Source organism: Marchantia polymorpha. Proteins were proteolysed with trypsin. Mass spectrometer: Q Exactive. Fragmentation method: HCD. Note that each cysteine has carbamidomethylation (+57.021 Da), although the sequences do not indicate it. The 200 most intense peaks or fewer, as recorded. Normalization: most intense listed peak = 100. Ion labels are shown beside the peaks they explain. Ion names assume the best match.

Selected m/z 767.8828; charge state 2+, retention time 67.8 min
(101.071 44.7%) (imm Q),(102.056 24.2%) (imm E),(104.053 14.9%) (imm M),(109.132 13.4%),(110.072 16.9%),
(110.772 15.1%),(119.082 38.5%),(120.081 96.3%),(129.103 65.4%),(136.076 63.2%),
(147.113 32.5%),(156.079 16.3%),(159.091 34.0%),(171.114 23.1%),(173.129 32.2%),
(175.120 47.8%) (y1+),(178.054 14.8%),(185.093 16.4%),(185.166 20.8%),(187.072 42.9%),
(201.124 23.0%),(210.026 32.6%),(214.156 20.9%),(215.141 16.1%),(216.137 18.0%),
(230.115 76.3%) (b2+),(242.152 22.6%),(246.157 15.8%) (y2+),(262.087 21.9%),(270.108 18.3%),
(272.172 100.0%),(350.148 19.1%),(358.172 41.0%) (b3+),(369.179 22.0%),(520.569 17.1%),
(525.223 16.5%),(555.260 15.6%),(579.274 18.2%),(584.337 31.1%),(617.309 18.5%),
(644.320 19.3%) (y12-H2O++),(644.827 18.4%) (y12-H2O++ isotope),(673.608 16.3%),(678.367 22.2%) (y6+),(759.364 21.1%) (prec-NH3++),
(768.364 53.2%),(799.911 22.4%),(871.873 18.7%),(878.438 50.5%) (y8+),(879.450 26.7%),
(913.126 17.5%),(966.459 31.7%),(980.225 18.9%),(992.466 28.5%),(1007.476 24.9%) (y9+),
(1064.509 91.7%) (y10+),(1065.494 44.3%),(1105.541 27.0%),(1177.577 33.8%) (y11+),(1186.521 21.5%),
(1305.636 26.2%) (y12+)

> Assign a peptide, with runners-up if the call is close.
TQQLGEAESMLTAR
Match confidence: very strong, 99%